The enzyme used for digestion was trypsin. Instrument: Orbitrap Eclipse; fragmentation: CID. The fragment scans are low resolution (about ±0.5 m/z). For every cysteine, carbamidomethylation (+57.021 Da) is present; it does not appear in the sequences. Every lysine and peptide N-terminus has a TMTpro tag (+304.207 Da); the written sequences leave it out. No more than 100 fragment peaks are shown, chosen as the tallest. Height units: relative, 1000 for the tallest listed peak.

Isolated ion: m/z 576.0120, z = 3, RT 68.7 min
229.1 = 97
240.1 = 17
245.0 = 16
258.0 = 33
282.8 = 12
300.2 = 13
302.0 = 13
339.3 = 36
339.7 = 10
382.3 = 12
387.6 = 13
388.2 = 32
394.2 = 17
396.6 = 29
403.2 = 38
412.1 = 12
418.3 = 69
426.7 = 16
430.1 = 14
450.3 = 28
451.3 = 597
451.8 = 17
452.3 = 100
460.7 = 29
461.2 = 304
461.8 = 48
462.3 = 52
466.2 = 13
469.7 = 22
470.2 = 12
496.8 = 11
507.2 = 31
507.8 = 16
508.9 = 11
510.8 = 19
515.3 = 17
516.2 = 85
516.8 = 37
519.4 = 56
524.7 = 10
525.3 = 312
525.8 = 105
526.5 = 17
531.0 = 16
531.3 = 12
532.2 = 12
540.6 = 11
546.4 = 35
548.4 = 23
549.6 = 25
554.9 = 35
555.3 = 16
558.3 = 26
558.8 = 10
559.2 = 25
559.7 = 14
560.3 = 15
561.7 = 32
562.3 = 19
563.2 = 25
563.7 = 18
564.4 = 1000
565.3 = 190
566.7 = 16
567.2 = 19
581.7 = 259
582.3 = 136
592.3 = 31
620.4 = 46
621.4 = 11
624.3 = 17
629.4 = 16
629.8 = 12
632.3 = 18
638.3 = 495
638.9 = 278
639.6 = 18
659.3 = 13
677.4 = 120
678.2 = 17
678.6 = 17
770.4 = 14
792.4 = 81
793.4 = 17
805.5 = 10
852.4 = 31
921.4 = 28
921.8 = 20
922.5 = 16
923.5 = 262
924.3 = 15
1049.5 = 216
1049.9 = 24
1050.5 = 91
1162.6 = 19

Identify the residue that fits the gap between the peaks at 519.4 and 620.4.
A gap of 101.0 fits threonine (T), residue mass 101.0.

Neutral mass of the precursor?
1725.014 Da; that is (m/z − 1.00728) times 3.

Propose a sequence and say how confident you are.
1. LTTGDEQIIK (confidence 99%)

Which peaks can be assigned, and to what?
m/z 451.3: y(1)
m/z 564.4: y(2)
m/z 403.2: y(4)^2+
m/z 418.3: b(1)
m/z 519.4: b(2)
m/z 620.4: b(3)
m/z 792.4: b(5)
m/z 396.6: b(5)^2+
m/z 921.4: b(6)
m/z 461.2: b(6)^2+
m/z 581.7: b(8)^2+
m/z 638.3: b(9)^2+
m/z 546.4: y(2)-H2O
m/z 592.3: a(3)
m/z 516.2: b(7)-H2O^2+ or y(6)-H2O^2+
m/z 525.3: y(6)^2+ or b(7)^2+
m/z 677.4: y(3) or b(4)
m/z 1049.5: b(7) or y(6)
m/z 565.3: y(2) isotope
m/z 621.4: b(3) isotope
m/z 793.4: b(5) isotope

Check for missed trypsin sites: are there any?
No, none.

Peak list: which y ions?
y1, y2 and y4.

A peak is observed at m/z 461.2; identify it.
mz=461.2; ion=b(6)^2+; description=the first 6 residues (LTTGDE), charge 2+